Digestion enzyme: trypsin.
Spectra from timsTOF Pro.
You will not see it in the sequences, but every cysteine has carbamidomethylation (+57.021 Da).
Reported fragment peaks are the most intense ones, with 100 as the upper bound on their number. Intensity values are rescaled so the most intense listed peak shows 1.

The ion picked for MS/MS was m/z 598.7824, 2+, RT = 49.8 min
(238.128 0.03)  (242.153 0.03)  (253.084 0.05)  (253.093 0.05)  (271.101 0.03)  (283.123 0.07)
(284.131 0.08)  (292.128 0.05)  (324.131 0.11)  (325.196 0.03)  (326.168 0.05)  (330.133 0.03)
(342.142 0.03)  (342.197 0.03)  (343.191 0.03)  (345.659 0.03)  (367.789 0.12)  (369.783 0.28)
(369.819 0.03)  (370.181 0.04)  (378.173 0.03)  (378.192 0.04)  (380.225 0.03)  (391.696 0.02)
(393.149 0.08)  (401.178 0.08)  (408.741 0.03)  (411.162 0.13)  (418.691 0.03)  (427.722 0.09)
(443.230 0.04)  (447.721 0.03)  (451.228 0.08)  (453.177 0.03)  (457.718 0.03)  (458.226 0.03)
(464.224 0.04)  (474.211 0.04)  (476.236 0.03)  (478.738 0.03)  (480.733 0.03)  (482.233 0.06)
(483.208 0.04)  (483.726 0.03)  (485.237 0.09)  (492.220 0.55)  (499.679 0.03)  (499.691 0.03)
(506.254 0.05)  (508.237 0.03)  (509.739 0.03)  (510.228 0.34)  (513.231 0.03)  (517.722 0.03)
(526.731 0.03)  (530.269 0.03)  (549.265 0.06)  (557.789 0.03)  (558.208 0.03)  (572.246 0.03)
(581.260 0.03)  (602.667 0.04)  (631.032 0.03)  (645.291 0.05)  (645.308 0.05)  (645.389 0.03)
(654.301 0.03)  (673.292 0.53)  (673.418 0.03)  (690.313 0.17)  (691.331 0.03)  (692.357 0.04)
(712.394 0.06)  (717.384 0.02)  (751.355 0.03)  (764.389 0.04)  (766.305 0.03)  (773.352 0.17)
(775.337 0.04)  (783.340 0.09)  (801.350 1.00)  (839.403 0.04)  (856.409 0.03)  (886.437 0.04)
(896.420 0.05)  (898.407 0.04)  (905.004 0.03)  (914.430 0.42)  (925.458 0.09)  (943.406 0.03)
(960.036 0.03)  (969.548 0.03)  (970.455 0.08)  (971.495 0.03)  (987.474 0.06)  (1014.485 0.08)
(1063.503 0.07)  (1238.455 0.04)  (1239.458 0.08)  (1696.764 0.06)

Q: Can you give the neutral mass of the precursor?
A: It comes to 1195.550 Da, via (m/z − 1.00728) × 2.

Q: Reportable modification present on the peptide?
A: None to report.

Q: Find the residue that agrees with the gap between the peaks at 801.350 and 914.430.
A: Observed 113.080, residue mass 113.084, matched to leucine or isoleucine (L/I).

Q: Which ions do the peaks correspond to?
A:
ion	m/z
y(2) +TY	283.123
b(2) +DH	253.093
b(3) +A	324.131
b(4) +S	411.162
b(5) +V	510.228
b(6) +Y	673.292
b(7) +Q	801.350
b(7)^2	401.178
b(8) +L	914.430
b(8)^2	457.718
b(9)^2 +T	508.237
y(4)-H2O	506.254
y(7)-NH3	856.409
y(9)-H2O	1063.503
b(4)-H2O	393.149
b(5)-H2O	492.220
b(7)-H2O	783.340
b(8)-H2O	896.420
a(5)	482.233
a(7)	773.352
a(8)	886.437
int. YQ	292.128

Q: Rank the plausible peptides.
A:
  DHASVYQLTY (prob. 0.99)

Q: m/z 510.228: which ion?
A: m/z 510.228 is due to b(5), that is, the first 5 residues (DHASV), charge 1+.

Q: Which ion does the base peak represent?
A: Peak m/z 801.350 -> b(7): the first 7 residues (DHASVYQ), charge 1+.